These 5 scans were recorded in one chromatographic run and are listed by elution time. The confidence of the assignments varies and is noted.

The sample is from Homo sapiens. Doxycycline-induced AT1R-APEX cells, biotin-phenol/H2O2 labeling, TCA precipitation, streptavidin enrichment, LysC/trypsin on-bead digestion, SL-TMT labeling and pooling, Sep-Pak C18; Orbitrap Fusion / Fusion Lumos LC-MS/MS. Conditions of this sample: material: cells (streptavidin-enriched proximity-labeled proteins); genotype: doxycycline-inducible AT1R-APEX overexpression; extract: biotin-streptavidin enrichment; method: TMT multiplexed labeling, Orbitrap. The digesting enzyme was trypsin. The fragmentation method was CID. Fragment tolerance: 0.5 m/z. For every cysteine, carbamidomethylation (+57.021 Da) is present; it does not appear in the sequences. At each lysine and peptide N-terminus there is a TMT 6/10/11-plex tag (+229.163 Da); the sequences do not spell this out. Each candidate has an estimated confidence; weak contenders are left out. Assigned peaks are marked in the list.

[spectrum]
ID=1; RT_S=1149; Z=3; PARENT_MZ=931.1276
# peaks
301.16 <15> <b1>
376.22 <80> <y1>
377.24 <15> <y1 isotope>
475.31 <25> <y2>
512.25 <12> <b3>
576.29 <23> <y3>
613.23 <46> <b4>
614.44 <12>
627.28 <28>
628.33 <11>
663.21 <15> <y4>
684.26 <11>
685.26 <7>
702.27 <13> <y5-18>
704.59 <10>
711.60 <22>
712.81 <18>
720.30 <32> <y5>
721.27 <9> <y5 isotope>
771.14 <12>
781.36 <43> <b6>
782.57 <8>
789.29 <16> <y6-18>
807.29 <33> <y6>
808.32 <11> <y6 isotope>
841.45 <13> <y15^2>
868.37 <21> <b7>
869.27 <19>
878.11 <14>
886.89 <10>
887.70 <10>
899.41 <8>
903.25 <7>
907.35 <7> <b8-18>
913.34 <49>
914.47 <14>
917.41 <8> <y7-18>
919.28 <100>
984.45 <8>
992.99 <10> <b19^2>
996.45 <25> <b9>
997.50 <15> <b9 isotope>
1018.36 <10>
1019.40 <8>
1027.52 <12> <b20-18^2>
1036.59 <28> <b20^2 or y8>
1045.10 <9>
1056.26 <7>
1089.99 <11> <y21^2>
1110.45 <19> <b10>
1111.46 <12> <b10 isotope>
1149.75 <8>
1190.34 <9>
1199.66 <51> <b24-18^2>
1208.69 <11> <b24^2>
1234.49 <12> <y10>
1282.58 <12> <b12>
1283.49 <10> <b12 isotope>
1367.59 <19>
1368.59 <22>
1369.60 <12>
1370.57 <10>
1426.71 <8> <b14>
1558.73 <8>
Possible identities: {"APNTPASGANGDGSMSQ(-nh3)TQSGSTVK": "45%", "APNTPASGANGDGSMSQTQ(-nh3)SGSTVK": "25%", "something else": "30%"}
Precursor neutral mass: 2790.361 Da

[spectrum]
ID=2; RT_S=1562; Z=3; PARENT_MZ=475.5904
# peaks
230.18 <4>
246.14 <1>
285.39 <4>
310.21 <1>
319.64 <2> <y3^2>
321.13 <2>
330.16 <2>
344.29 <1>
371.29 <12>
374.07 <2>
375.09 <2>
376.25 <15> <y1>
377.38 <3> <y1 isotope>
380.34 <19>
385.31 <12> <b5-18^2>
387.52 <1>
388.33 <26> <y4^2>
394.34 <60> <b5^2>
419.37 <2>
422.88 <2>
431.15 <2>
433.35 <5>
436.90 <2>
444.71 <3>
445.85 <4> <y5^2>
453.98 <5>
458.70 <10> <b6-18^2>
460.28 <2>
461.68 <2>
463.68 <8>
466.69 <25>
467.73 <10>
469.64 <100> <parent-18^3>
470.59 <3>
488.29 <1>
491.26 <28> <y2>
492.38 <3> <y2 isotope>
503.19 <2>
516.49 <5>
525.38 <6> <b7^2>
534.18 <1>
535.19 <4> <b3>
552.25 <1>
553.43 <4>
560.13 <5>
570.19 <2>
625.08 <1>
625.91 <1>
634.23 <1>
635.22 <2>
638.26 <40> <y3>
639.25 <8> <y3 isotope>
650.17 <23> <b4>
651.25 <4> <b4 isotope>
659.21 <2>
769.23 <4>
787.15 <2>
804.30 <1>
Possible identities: {"ASFN(deam)HFDK": "95%"}
Modifications: deamidation on N4; Monoisotopic mass: 1423.7502 Da; Bonds covered: 5 of 7; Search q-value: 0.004; Species: Homo sapiens; Precursor neutral mass: 1423.749 Da

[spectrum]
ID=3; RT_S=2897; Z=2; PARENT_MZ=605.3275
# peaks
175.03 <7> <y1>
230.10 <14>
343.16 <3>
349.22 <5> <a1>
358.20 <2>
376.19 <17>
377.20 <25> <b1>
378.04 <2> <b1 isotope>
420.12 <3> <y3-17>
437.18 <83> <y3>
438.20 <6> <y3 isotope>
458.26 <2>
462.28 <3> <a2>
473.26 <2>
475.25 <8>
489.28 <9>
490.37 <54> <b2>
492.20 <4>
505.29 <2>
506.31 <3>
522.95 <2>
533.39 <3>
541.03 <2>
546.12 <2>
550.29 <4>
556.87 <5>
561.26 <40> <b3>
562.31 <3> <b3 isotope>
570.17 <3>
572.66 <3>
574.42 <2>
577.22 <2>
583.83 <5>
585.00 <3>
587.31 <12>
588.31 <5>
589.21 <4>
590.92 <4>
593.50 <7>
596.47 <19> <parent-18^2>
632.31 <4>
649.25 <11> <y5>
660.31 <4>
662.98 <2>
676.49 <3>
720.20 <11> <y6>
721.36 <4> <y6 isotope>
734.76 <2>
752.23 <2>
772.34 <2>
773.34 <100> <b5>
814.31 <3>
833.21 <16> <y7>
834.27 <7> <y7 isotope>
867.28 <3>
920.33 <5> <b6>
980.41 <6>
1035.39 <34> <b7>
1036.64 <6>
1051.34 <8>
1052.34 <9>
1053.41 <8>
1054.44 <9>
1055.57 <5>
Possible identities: {"FLAPDFDR": "99%"}
Modifications: only the fixed ones; Monoisotopic mass: 1208.6393 Da; Bonds covered: 6 of 7; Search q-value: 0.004; Species: Homo sapiens; Precursor neutral mass: 1208.640 Da; Cleavage: one end was not made by the enzyme

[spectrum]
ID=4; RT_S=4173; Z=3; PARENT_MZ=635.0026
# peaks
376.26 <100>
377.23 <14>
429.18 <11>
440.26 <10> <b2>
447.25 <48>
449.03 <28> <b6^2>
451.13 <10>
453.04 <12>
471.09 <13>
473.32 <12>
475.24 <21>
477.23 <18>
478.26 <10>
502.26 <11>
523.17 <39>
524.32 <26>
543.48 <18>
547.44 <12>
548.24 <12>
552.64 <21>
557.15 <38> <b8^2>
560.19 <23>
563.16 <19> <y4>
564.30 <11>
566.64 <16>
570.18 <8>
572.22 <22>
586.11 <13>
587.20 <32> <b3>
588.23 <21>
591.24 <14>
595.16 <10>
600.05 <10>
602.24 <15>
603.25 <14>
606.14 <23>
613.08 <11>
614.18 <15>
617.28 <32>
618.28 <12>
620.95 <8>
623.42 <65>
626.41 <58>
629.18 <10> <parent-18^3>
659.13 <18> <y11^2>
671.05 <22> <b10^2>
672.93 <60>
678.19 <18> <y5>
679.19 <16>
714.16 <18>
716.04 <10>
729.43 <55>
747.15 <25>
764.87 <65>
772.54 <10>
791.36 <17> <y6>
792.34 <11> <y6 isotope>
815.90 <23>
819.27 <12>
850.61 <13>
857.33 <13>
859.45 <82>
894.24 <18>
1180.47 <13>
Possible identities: {"PLFHGDSEIDQLFR": "40%", "something else": "60%"}
Precursor neutral mass: 1901.986 Da

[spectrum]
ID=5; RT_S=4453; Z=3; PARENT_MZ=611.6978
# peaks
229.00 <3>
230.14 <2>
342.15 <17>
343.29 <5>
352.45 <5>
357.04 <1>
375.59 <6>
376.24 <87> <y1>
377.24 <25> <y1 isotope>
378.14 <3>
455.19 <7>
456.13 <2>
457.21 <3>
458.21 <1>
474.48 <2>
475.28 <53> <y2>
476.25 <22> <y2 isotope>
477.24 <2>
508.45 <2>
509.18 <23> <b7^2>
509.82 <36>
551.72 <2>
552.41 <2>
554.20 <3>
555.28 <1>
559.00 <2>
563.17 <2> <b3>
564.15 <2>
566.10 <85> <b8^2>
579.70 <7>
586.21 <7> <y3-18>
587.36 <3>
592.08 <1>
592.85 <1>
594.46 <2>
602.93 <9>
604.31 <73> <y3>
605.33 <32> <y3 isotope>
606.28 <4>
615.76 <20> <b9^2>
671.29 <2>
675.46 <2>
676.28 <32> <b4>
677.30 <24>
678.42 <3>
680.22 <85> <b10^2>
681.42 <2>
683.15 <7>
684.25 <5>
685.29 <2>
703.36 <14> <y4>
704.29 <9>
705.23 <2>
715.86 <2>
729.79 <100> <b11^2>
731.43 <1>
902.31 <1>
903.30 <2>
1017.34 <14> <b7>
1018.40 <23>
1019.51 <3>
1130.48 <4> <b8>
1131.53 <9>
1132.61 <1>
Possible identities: {"VYALPEDLVEVK": "90%", "IYALPDDLVEVK": "10%"}
Modifications: only the fixed ones; Monoisotopic mass: 1832.0701 Da; Bonds covered: 7 of 11; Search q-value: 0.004; Species: Homo sapiens; Precursor neutral mass: 1832.072 Da